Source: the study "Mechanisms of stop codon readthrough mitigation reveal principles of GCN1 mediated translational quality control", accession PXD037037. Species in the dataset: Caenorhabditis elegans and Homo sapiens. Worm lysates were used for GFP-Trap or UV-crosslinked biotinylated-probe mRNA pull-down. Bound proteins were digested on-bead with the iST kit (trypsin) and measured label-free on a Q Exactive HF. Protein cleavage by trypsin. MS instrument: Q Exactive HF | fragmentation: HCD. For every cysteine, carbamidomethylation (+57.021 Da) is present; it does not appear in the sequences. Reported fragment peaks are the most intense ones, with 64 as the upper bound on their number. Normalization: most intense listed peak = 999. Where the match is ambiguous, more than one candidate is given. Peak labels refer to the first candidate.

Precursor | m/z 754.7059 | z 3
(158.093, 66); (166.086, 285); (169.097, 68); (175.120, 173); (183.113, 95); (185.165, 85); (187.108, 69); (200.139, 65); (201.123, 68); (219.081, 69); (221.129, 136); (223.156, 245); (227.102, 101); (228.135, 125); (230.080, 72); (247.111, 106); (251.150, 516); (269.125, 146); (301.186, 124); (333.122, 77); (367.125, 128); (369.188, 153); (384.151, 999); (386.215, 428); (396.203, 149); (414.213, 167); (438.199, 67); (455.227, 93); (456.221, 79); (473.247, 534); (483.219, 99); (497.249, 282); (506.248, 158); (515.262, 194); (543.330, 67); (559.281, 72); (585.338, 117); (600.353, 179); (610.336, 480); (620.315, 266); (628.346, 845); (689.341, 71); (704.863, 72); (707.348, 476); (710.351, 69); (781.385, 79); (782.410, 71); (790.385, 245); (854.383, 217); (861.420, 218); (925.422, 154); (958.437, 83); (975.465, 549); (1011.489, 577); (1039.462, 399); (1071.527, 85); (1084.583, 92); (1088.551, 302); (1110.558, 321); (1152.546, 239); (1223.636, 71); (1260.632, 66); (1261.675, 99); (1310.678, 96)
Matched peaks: y1 +R 175.120 | y3 +PN 386.215 | y4 +S 473.247 | y5 +F 620.315 | y6 +S 707.348 | y7 +M(+15.99) 854.383 | y8 +A 925.422 | y9 +N 1039.462 | y10 +I 1152.546 | b2 +HL 251.150 | b3 +Y 414.213 | b4 +T 515.262 | b5 +L 628.346 | b9 1011.489 | b9²⁺ 506.248 | b10 +V 1110.558 | b11 +I 1223.636 | b13²⁺ +NA 704.863 | y1-NH3 158.093 | y3-NH3 369.188 | y4-NH3 456.221 | y6-H2O 689.341 | y7-CH4SO 790.385 | y8-CH4SO 861.420 | y9-CH4SO 975.465 | y10-CH4SO 1088.551 | b3-H2O 396.203 | b4-H2O 497.249 | b5-H2O 610.336 | a2 223.156 | a5 600.353 | internal-IN-CO 200.139 | internal-AM(+15.99) 219.081 | internal-IN 228.135 | internal-PGN 269.125 | internal-NAM(+15.99) 333.122 | internal-PGND 384.151 | internal-PGNDV 483.219
Likeliest peptide: HLYTLPGNDVINAM(+15.99)SFSPNR
Confidence: 99%
Runners-up: none close
PTMs: oxidation on M14 | Elemental formula: C99H152N28O31S | Mass error: +2.6 ppm | Matched intensity: 81% | Backbone bonds with an ion: 14 of 19 | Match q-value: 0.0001 | Protein: Small ribosomal subunit protein RACK1 (rack-1, Q21215) | Location: 232-251 | Order not fixed by the main ion series: H1-L2, P6-D9, P18-N19